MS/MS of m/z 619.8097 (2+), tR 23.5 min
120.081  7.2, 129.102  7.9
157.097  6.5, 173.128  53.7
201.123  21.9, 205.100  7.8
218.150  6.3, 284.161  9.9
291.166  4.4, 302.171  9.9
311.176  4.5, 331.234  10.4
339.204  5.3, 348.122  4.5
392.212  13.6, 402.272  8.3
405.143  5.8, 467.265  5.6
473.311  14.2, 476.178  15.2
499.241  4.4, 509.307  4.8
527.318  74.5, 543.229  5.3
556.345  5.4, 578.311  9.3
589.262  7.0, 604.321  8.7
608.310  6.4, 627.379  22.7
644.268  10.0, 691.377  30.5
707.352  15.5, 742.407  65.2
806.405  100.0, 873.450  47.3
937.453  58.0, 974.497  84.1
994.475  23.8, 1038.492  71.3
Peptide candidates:
#1 SLTMDAM[+15.9949]AALAK, probability 0.99
PTMs: oxidation on M7
Monoisotopic mass: 1237.6046 Da
Mass error: +0.2 ppm
Intensity explained: 73%
Interpreted peaks: {"y2": 218.150, "y3": 331.234, "y4": 402.272, "y5": 473.311, "y7": 691.377, "y8": 806.405, "y9": 937.453, "y10": 1038.492, "b2": 201.123, "b3": 302.171, "y1-H2O": 129.102, "y6-CH4SO": 556.345, "y7-CH4SO": 627.379, "y8-CH4SO": 742.407, "y9-CH4SO": 873.450, "y10-CH4SO": 974.497, "b3-H2O": 284.161, "a2": 173.128, "TMD internal": 348.122, "DAM[+15.9949]A internal": 405.143}

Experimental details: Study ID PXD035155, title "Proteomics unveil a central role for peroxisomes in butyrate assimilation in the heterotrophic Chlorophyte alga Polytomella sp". Sample origin: Polytomella sp. SAG 198.80. Sample conditions: strain: SAG 198.80; material: cells; medium: HAP medium with acetate (1 gC/L); time: exponential growth phase. Proteins were cut into peptides with trypsin. The instrument was Q Exactive HF.